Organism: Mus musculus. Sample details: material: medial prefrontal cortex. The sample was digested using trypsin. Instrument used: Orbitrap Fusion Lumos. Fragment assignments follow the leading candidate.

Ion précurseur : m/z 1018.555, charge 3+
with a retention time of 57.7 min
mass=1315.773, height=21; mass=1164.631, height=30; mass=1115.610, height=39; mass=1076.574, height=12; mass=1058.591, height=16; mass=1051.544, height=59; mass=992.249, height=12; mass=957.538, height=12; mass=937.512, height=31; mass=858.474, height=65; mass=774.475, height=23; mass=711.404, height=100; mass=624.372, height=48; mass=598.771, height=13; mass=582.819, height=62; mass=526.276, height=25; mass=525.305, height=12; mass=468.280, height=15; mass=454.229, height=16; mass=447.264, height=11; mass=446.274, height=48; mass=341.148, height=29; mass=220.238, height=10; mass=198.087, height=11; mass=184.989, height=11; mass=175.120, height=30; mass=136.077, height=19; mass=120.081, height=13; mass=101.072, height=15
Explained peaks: 101.072 [Imm-Q], 136.077 [Imm-Y], 175.120 [y(1)], 341.148 [internal-PEN], 446.274 [y(4)], 447.264 [internal-ILYG], 468.280 [b(1)], 525.305 [b(2)], 624.372 [b(3)], 711.404 [b(4)], 858.474 [y(8)], 957.538 [y(9)], 1051.544 [b(7)], 1058.591 [y(10)], 1115.610 [y(11)], 1164.631 [b(8)]
Call: (+304.21)-YGVSPENIILYGQSIGTVPTVDLASR (99%)
Mods: a TMTpro tag on the N-terminus; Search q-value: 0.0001; Order not shown by the fragments: P5-N7, I9-I15, P19-D22, L23-S25